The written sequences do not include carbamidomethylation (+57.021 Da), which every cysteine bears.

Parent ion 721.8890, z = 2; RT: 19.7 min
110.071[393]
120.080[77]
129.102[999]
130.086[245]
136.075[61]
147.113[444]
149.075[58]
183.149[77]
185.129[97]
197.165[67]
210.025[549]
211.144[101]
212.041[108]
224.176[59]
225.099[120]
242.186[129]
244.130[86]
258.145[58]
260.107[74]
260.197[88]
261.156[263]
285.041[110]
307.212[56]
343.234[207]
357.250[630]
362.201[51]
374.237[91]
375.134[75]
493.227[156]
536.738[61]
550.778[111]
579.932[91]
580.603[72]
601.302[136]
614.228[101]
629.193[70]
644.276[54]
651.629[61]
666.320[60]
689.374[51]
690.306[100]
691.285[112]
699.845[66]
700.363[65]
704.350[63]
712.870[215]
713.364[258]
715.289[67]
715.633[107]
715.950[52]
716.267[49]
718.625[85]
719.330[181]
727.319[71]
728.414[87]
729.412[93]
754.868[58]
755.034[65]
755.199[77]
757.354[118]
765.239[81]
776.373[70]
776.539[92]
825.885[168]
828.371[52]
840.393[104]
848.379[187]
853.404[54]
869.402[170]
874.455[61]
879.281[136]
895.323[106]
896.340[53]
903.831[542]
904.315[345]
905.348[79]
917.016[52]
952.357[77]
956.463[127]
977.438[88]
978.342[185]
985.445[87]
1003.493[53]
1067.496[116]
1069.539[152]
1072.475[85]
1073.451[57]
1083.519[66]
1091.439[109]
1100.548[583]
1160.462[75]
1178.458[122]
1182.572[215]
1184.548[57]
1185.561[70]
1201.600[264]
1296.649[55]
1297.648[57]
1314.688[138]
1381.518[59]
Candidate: KLTPEEEEILNK (confident, 99%)
Modifications: none; Chemical formula: C63H107N15O23; Monoisotopic mass: 1441.7664 Da; Cleavages seen: 9 of 11; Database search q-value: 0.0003; Source protein: Small ribosomal subunit protein eS8 (RPS8, P62241); Protein positions: 128-139; Taxon: Homo sapiens; Cleavage: one end was not made by the enzyme
Interpreted peaks: y1-H2O at 129.10; y1-NH3 at 130.09; y1 at 147.11; b2-H2O at 224.18; b2 at 242.19; y2-NH3 at 244.13; y2 at 261.16; b3 at 343.23; y3 at 374.24; y9^2+ at 550.78; y10^2+ at 601.30; internal-PEEEE at 614.23; internal-PEEEEI at 727.32; y7 at 874.46; b8 at 956.46; y8 at 1003.49; b9 at 1069.54; y9-NH3 at 1083.52; y9 at 1100.55; y10 at 1201.60; y11-NH3 at 1297.65; y11 at 1314.69

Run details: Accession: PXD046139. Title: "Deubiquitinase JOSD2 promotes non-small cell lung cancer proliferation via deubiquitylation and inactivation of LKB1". The analysed material came from Homo sapiens. Experimental condition: material: cell lysate affinity pull-down. The digestion used trypsin. MS/MS on Q Exactive Plus, fragmentation by HCD.